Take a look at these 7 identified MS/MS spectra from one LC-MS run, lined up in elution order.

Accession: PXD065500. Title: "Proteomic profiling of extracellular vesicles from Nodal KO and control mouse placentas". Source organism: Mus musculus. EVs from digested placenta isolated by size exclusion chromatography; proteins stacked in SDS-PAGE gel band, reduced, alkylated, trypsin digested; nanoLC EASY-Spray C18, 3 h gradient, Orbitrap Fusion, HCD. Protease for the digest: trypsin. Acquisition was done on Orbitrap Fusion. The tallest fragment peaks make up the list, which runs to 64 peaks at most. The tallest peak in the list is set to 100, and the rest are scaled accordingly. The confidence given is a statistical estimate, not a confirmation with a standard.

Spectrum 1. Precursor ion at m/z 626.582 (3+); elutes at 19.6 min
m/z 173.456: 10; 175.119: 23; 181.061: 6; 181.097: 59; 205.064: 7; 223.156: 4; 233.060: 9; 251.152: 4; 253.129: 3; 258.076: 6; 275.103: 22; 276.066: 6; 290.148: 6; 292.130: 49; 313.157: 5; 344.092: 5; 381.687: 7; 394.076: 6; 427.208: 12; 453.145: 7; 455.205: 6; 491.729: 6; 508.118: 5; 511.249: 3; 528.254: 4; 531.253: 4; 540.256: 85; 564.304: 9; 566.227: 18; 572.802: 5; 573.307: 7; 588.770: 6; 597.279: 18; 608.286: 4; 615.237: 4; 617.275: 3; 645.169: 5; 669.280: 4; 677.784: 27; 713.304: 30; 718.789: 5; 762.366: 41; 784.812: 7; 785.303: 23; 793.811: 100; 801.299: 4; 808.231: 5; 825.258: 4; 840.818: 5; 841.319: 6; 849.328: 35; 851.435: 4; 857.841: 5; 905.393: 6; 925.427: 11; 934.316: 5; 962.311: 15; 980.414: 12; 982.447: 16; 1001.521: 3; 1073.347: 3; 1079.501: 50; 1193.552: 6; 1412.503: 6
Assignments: 793.81 is y_13^2+, 540.26 is y_9^2+, 1079.50 is y_9, 292.13 is b_2, 762.37 is y_6, 849.33 is y_14-17^2+, 713.30 is y_12^2+, 677.78 is y_11^2+, 785.30 is y_13-17^2+, 175.12 is y_1, 275.10 is b_2-17, 597.28 is y_10^2+, 982.45 is y_8, 427.21 is y_3, 925.43 is y_7, 233.06 is int C[+58.0055]A, 381.69 is y_6^2+, 205.06 is int C[+58.0055]A-28, 453.15 is b_3, 784.81 is y_13-18^2+, 394.08 is int C[+58.0055]AC[+58.0055], 276.07 is int C[+58.0055]N, 290.15 is y_2, 455.21 is int PGYH, 588.77 is y_10-17^2+, 491.73 is y_8^2+, 1193.55 is y_10, 508.12 is int C[+58.0055]AC[+58.0055]N, 313.16 is y_5^2+, 857.84 is y_14^2+, 528.25 is y_4, 608.29 is y_5-17, 531.25 is y_9-18^2+
Assignment: YQC[+58.0055]AC[+58.0055]NPGYHPTHDR (strong)

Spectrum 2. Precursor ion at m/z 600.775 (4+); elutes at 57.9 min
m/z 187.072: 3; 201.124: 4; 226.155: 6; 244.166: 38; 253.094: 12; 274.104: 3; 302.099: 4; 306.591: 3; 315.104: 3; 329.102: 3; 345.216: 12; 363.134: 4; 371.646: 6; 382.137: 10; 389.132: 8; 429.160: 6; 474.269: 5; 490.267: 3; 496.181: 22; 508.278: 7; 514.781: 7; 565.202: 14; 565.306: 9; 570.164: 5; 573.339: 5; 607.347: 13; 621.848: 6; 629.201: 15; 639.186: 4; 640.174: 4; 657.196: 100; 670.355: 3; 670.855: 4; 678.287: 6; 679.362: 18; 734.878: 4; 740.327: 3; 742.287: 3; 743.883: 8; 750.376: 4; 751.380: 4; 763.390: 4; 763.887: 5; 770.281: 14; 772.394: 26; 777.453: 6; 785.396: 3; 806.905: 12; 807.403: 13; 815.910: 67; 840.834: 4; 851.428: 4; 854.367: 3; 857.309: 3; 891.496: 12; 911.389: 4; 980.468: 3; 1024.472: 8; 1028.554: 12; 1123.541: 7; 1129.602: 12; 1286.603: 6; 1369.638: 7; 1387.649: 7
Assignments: 657.20 is b_5, 815.91 is y_15^2+, 244.17 is y_2, 772.39 is y_14^2+, 496.18 is b_4, 679.36 is y_12^2+, 629.20 is a_5, 770.28 is b_6, 607.35 is y_5, 807.40 is y_15-17^2+, 253.09 is b_2, 1129.60 is y_10, 345.22 is y_3, 891.50 is y_8, 1028.55 is y_9, 806.91 is y_15-18^2+, 382.14 is b_3, 565.31 is y_10^2+, 389.13 is int SGED, 743.88 is y_13^2+, 508.28 is y_4, 514.78 is y_9^2+, 226.16 is y_2-18, 777.45 is y_7, 429.16 is b_7^2+, 621.85 is y_11^2+, 763.89 is y_14-17^2+, 639.19 is b_5-18, 840.83 is b_15^2+, 201.12 is int IS, 302.10 is int GED, 670.86 is y_12-17^2+, 734.88 is y_13-18^2+, 640.17 is b_5-17, 763.39 is y_14-18^2+, 742.29 is a_6, 274.10 is int SGE, 187.07 is int GE, 329.10 is b_5^2+, 490.27 is y_4-18, 857.31 is b_7, 670.36 is y_12-18^2+
Assignment: DHENC[+58.0055]ISGEDITHNGIVYTPK (strong)

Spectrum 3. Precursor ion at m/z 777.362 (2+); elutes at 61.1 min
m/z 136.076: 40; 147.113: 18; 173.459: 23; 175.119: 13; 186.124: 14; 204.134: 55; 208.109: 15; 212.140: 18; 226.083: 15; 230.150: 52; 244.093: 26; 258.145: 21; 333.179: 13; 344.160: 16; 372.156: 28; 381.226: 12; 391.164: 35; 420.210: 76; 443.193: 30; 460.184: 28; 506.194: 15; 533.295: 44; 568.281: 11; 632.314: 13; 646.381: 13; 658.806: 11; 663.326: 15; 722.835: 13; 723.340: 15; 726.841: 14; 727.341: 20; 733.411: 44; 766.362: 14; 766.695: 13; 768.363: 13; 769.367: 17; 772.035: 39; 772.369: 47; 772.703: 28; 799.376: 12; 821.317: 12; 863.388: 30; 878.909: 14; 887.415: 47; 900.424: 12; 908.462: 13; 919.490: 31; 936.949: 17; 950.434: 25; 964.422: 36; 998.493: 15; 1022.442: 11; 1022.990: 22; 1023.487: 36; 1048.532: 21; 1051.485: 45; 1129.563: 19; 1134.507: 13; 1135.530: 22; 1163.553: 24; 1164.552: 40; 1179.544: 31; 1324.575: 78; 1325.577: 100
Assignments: 1325.58 is y_11 isotope, 1324.58 is y_11, 420.21 is y_4, 204.13 is y_2, 230.15 is b_2, 533.30 is y_5, 733.41 is y_7, 391.16 is b_3, 919.49 is y_8, 1163.55 is y_10, 1048.53 is y_9, 727.34 is y_12^2+ isotope, 212.14 is b_2-18, 147.11 is y_1, 506.19 is b_4, 186.12 is y_2-18, 726.84 is y_12^2+, 768.36 is p-18^2+, 1134.51 is b_9, 333.18 is y_3, 646.38 is y_6, 821.32 is b_6
Assignment: TKC[+58.0055]DEWSIISEGK (strong)

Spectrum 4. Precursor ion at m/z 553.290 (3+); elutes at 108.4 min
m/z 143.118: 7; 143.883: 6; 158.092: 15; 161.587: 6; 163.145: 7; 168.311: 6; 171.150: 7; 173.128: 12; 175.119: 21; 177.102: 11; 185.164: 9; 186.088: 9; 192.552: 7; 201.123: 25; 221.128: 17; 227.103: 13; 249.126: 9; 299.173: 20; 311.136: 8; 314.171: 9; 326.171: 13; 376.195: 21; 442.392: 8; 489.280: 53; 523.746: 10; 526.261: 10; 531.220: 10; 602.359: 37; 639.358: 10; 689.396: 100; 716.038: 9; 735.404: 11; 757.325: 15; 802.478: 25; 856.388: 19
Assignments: 689.40 is y_6, 489.28 is y_4, 602.36 is y_5, 201.12 is int IS, 802.48 is y_7, 376.20 is y_3, 175.12 is y_1, 299.17 is b_3, 856.39 is b_8, 757.33 is b_7, 158.09 is a_2, 326.17 is int PEV, 227.10 is int PE, 173.13 is int IS-28, 531.22 is b_5, 186.09 is b_2
Assignment: NALC[+58.0055]APEVISLINSR (strong)

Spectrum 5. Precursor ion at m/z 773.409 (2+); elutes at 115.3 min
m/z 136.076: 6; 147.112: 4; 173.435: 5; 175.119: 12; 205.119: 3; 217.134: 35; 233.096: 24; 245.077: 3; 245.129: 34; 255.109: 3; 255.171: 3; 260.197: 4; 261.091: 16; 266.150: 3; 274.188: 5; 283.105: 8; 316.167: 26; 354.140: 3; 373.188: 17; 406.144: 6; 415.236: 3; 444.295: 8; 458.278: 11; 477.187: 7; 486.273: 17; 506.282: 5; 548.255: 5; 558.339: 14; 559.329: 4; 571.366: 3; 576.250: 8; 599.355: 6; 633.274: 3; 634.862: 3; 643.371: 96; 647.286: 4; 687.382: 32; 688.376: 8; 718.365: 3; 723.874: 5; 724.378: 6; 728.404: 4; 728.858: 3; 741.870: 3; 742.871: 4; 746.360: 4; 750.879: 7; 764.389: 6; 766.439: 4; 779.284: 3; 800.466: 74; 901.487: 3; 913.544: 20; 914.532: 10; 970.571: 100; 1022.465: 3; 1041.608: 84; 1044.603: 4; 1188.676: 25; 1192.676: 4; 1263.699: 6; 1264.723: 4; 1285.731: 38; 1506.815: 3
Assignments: 970.57 is y_9, 643.37 is y_12^2+, 1041.61 is y_10, 800.47 is y_7, 1285.73 is y_12, 217.13 is int PF-28, 245.13 is int PF, 687.38 is y_6, 316.17 is int PFA, 1188.68 is y_11, 233.10 is a_2, 913.54 is y_8, 486.27 is int PFAGI, 373.19 is int PFAG, 261.09 is b_2, 558.34 is y_5, 175.12 is y_1, 914.53 is y_8 isotope, 444.30 is y_4, 576.25 is b_5, 688.38 is y_6 isotope, 477.19 is int C[+58.0055]PFA, 406.14 is int C[+58.0055]PF, 599.36 is int PFAGIL, 724.38 is y_13^2+ isotope, 723.87 is y_13^2+, 274.19 is y_2, 548.26 is a_5, 746.36 is b_7, 718.37 is a_7, 633.27 is b_6, 634.86 is y_12-17^2+
Assignment: VC[+58.0055]PFAGILENGIVR (strong)

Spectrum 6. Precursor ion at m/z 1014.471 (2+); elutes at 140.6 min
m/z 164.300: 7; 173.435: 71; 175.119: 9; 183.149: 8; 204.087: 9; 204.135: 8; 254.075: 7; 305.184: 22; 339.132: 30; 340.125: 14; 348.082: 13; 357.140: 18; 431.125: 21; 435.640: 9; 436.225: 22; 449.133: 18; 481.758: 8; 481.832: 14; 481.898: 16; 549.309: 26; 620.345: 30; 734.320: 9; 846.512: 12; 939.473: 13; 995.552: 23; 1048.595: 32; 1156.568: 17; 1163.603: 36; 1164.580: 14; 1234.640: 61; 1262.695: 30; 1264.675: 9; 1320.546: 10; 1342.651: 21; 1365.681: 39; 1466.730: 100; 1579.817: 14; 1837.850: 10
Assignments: 1466.73 is y_14, 1234.64 is y_12, 1365.68 is y_13, 1163.60 is y_11, 620.35 is y_6, 549.31 is y_5, 305.18 is y_3, 436.23 is y_4, 431.13 is b_4-18, 449.13 is b_4, 1579.82 is y_15, 846.51 is y_8, 204.14 is y_2
Assignment: ADC[+58.0055]TITMADSDLLALMTGK (strong)

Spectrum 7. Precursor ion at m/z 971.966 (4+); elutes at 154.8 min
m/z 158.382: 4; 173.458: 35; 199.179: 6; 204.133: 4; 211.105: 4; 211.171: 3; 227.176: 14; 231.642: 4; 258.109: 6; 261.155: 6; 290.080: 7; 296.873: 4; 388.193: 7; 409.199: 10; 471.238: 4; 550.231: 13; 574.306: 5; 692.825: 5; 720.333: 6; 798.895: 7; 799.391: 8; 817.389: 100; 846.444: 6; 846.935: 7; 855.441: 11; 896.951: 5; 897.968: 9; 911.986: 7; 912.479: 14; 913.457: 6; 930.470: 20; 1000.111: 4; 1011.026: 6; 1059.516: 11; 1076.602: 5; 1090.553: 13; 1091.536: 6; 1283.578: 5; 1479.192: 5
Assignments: 817.39 is y_8, 930.47 is y_9, 227.18 is b_2, 912.48 is b_17^2+ isotope, 550.23 is y_5, 1090.55 is b_20^2+, 855.44 is b_16^2+, 1059.52 is y_10, 409.20 is y_8^2+, 388.19 is b_3, 846.94 is b_16-17^2+, 911.99 is b_17^2+, 290.08 is int C[+58.0055]Q, 720.33 is y_7, 846.44 is b_16-18^2+, 258.11 is int QE, 913.46 is y_9-17, 199.18 is a_2, 261.16 is y_3, 204.13 is y_2
Assignment: ILC[+58.0055]PGGEGFRPNPITVILEDIDEC[+58.0055]QELPGLC[+58.0055]QGGK (strong)